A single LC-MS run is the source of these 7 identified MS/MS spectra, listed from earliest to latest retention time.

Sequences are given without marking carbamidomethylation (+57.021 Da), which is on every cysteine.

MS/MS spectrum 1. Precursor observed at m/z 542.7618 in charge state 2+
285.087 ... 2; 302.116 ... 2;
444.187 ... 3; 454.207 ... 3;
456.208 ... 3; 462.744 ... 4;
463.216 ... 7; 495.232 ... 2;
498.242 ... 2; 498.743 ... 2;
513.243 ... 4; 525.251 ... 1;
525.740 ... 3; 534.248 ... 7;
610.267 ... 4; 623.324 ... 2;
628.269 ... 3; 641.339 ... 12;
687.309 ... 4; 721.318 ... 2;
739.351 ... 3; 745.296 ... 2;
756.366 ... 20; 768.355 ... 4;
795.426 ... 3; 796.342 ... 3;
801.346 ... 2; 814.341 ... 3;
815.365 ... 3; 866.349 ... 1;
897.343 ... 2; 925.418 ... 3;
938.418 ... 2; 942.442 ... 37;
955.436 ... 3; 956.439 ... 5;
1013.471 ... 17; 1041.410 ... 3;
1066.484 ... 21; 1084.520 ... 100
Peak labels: 513.243: y4; 641.339: y5 +K; 756.366: y6 +D; 942.442: y7 +W; 1013.471: y8 +A; 444.187: b4; 687.309: b6 +KD; 801.346: b7 +N; 938.418: b8 +H; 495.232: y4-H2O; 623.324: y5-H2O; 739.351: y6-NH3; 925.418: y7-NH3; 463.216: y7-NH3²⁺; 498.242: y8-H2O²⁺; 534.248: p-NH3²⁺; 1084.520: p; 302.116: int(WD)
Sequence: AAWDKDNHK (0.99)
Backbone bonds with an ion: 8 of 8
Residues the ladder does not order: none

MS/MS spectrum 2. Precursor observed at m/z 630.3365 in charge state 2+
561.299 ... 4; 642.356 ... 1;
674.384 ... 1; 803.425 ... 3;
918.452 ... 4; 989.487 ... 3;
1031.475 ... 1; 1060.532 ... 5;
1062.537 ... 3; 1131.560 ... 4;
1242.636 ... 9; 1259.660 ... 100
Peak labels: 561.299: y5; 674.384: y6 +L; 803.425: y7 +E; 918.452: y8 +D; 989.487: y9 +A; 1060.532: y10 +A; 1131.560: y11 +A; 1259.660: p
Sequence: KAAADELGISER (0.99)
Backbone bonds with an ion: 7 of 11
Residues the ladder does not order: G8-R12

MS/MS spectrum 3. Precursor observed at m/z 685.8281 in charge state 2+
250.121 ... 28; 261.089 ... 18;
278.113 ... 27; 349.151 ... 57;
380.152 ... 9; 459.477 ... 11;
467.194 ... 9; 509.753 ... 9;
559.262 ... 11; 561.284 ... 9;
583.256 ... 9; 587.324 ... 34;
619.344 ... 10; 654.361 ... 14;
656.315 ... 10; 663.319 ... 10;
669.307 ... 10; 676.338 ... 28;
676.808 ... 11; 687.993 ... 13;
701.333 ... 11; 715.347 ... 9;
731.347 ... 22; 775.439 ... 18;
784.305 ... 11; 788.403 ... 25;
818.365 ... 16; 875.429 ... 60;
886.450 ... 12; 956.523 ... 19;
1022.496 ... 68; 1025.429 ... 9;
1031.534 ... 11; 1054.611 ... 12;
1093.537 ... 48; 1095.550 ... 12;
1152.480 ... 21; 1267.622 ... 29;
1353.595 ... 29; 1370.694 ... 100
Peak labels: 587.324: y5; 788.403: y7 +SN; 875.429: y8 +S; 1022.496: y9 +F; 1093.537: y10 +A; 278.113: b2 +NY; 349.151: b3 +A; 583.256: b5 +FS; 261.089: b2-NH3; 250.121: a2; 676.808: p-H2O²⁺
Sequence: NYAFSSNAQVNR (0.90)
Backbone bonds with an ion: 5 of 11
Residues the ladder does not order: N1-Y2, S6-N7, A8-R12

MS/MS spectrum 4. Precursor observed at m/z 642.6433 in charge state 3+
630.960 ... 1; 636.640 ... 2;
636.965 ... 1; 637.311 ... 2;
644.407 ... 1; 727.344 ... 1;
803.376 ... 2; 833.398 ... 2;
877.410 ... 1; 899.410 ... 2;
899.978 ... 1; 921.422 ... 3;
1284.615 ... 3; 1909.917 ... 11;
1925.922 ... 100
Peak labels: 921.422: y7; 727.344: y11²⁺; 899.410: y14²⁺ +NET; 877.410: b7; 637.311: y5-H2O; 833.398: y13-H2O²⁺; 636.640: p-H2O³⁺; 636.965: p-NH3³⁺; 1925.922: p
Sequence: KNETQFEKHEFGEFR (0.90)
Backbone bonds with an ion: 4 of 14
Residues the ladder does not order: N2-T4, Q5-E7, H9-R15

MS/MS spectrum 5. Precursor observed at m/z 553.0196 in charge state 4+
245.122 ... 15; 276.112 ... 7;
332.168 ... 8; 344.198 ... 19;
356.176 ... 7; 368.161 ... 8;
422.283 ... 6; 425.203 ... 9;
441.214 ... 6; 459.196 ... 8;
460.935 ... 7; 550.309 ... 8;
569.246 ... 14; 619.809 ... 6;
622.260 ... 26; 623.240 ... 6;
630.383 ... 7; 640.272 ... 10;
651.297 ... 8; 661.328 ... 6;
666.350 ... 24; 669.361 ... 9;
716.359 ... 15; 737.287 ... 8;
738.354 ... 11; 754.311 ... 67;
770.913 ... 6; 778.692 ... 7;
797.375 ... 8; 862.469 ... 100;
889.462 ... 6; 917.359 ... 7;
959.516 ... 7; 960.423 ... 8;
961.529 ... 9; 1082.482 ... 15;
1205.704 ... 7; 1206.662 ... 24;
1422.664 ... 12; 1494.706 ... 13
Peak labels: 422.283: y3 +KFK; 666.350: y5 +DE; 862.469: y7 +PV; 961.529: y8 +V; 368.161: b3 +THE; 640.272: b6 +NSA; 754.311: b7 +N; 917.359: b8 +Y; 459.196: b8²⁺; 276.112: b5-H2O²⁺; 622.260: b6-H2O; 623.240: b6-NH3; 737.287: b7-NH3; 344.198: int(PFV)
Sequence: THENSANYSPFVPVDEKFK (0.90)
Backbone bonds with an ion: 8 of 18
Residues the ladder does not order: T1-E3, N4-A6, S9-F11, P13-V14, D15-E16, K17-K19

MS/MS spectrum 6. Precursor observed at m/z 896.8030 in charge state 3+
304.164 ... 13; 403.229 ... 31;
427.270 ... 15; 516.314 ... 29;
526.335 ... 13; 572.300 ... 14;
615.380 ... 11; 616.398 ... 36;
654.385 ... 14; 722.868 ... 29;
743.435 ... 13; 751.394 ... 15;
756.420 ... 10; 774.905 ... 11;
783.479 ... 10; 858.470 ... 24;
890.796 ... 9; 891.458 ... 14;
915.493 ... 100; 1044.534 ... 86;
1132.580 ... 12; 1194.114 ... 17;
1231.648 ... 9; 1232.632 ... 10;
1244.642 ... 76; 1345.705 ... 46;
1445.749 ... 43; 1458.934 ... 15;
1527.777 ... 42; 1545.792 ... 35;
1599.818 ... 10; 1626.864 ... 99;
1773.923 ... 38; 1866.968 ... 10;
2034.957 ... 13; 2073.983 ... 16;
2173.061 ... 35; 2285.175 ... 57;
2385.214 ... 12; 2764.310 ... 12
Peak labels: 304.164: y2 +ER; 403.229: y3 +V; 516.314: y4 +L; 615.380: y5 +V; 743.435: y6 +Q; 858.470: y7 +D; 915.493: y8 +G; 1044.534: y9 +E; 572.300: y10²⁺ +V; 1244.642: y11 +T; 427.270: b4; 526.335: b5 +V; 654.385: b6 +Q; 1132.580: b10; 1231.648: b11 +V; 722.868: b13²⁺ +NV; 1545.792: b14 +T; 1773.923: b16 +VE; 2073.983: b19 +GDQ; 2173.061: b20 +V; 2385.214: b22 +LV; 1527.777: b14-H2O; 1626.864: b15-H2O; 890.796: p-H2O³⁺
Sequence: KGQLVQEFSDVNVTVEGDQVLVER (0.99)
Backbone bonds with an ion: 15 of 23
Residues the ladder does not order: K1-L4, E7-D10, N12-V13, E23-R24

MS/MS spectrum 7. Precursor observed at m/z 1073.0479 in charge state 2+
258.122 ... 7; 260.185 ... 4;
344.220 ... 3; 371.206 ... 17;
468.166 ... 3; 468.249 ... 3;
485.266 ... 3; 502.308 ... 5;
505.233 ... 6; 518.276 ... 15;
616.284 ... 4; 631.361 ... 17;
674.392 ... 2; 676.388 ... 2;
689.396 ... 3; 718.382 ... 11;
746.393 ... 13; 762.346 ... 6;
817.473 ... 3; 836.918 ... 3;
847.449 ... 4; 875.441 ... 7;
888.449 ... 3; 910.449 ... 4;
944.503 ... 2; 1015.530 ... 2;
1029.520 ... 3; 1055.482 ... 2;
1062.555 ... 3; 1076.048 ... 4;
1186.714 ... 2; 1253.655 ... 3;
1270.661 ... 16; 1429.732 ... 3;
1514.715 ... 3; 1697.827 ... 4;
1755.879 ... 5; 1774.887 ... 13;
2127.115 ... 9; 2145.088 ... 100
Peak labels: 502.308: y4; 718.382: y6 +SE; 1270.661: y11; 1514.715: y13 +DE; 1774.887: y15 +FI; 944.503: y16²⁺ +I; 258.122: b2 +AW; 371.206: b3 +I; 518.276: b4 +F; 631.361: b5 +I; 746.393: b6 +D; 875.441: b7 +E; 485.266: y4-NH3; 1253.655: y11-NH3; 2145.088: p; 505.233: int(FIDE)
Sequence: AWIFIDEPINEVSEQNIK (0.90)
Backbone bonds with an ion: 8 of 17
Residues the ladder does not order: A1-W2, P8-V12, S13-E14, Q15-K18

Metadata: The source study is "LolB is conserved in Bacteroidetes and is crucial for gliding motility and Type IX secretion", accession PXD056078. The biological material was derived from Flavobacterium johnsoniae. enzyme=trypsin. The experiment used timsTOF Pro as its mass spectrometer.